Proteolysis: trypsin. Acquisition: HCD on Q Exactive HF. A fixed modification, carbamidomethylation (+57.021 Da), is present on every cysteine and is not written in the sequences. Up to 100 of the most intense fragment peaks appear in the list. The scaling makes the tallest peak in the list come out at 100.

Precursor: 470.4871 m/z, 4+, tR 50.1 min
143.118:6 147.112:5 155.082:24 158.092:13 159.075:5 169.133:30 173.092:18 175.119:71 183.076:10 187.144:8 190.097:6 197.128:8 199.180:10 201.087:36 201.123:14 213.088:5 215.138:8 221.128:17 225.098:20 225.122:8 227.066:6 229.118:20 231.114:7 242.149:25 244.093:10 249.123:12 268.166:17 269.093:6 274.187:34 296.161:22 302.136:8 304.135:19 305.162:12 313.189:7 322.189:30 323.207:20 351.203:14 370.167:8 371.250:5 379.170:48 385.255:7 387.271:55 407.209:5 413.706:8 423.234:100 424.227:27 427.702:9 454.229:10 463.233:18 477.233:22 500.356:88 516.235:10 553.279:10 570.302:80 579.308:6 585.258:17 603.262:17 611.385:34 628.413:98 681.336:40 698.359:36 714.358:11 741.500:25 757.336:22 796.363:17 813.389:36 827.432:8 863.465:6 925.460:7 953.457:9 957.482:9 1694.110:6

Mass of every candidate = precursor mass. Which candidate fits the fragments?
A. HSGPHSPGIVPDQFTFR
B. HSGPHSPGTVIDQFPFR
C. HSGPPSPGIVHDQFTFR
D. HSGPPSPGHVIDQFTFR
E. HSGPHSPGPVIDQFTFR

E = HSGPHSPGPVIDQFTFR. Matches (b and y ions) = 12 for A, 8 for B, 9 for C, 12 for D and 15 for E.

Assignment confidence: 0.99
Annotated peaks: int. GP (155.08), y1-NH3 (158.09), int. PV-CO (169.13), y1 (175.12), int. PV (197.13), int. ID-CO (201.12), int. FT-CO (221.13), b2 (225.10), int. ID (229.12), int. FT-H2O (231.11), int. DQ (244.09), int. FT (249.12), b6++ (302.14), y2-NH3 (305.16), y2 (322.19), int. PGPV (351.20), b8-H2O++ (370.17), b4 (379.17), y3 (423.23), b9++ (427.70), b10++ (477.23), b5 (516.24), y4-NH3 (553.28), y4 (570.30), b6-H2O (585.26), b6 (603.26), y5-NH3 (681.34), y5 (698.36), b8 (757.34), y6-NH3 (796.36), y6 (813.39), a10 (925.46), b10 (953.46)
Another precursor seems to contribute: EAIQLIVR [z=2] - b2 (201.09), y2 (274.19), y3 (387.27), y4 (500.36), y5 (628.41), y6 (741.50)